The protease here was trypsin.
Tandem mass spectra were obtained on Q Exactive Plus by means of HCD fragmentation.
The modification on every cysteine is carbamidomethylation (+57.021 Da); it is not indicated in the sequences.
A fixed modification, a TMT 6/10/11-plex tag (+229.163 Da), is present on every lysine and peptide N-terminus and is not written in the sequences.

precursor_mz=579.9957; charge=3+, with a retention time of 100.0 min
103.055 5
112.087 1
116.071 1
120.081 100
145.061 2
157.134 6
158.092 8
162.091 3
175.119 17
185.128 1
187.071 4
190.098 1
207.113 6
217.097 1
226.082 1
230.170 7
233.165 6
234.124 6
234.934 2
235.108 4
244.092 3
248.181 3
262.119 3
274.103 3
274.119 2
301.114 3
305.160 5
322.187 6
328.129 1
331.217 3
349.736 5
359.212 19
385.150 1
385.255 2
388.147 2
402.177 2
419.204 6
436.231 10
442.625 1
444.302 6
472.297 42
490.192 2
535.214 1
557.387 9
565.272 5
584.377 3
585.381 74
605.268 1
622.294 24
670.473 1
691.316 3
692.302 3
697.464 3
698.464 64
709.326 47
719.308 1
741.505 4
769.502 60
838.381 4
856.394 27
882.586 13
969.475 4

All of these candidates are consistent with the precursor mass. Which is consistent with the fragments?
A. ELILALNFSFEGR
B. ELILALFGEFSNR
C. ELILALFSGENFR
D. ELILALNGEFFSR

Choice C, ELILALFSGENFR. Matched b and y ions by option: 9 for A, 10 for B, 14 for C and 9 for D.

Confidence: 0.99
Peaks accounted for: 175.12 y1, 322.19 y2, 436.23 y3, 565.27 y4, 622.29 y5, 709.33 y6, 856.39 y7, 969.48 y8, 359.21 b1, 472.30 b2, 585.38 b3, 698.46 b4, 769.50 b5, 882.59 b6, 158.09 y1-NH3, 305.16 y2-NH3, 419.20 y3-NH3, 605.27 y5-NH3, 691.32 y6-H2O, 692.30 y6-NH3, 838.38 y7-H2O, 331.22 a1, 444.30 a2, 557.39 a3, 670.47 a4, 741.51 a5, 145.06 int SG, 157.13 int LA-CO, 185.13 int LA, 187.07 int GE, 207.11 int FS-CO, 217.10 int FS-H2O, 226.08 int EN-H2O, 234.12 int NF-CO, 235.11 int FS, 244.09 int EN, 262.12 int NF, 274.10 int SGE, 301.11 int GEN, 388.15 int SGEN, 112.09 Imm-R-NH3, 120.08 Imm-F, 230.17 tag ion